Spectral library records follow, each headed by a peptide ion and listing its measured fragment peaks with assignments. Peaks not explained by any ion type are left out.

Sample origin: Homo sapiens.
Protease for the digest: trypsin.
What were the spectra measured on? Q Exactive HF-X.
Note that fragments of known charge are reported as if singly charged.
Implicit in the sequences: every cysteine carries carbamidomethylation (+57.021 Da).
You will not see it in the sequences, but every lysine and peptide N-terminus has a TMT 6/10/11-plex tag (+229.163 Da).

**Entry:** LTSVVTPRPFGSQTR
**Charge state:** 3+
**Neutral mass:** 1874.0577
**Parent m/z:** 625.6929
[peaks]
m=112.09 i=0.07 "imm(R-NH3)"
m=120.08 i=0.15 "imm(F)"
m=158.09 i=0.12 "y1-NH3"
m=175.12 i=0.69 "y1"
m=230.17 i=1.00 "intact tag"
m=315.26 i=0.17 "a1"
m=343.25 i=0.19 "b1"
m=444.30 i=0.03 "b2"
m=531.33 i=0.10 "b3"
m=548.28 i=0.04 "y5"
m=602.41 i=0.04 "a4"
m=630.40 i=0.19 "b4"
m=729.47 i=0.11 "b5"
m=792.40 i=0.20 "y7"
m=830.52 i=0.04 "b6"
m=1028.53 i=0.13 "y9-NH3"
m=1045.55 i=0.06 "y9"
m=1083.67 i=0.06 "b8"
m=1129.58 i=0.03 "y10-NH3"
m=1228.64 i=0.03 "y11-NH3"
m=1443.85 i=0.04 "a12"
m=1453.85 i=0.04 "b12-H2O"
m=1471.85 i=0.03 "b12"
m=1532.82 i=0.09 "y14"
m=1875.07 i=0.87 "precursor"
How sure: 0.99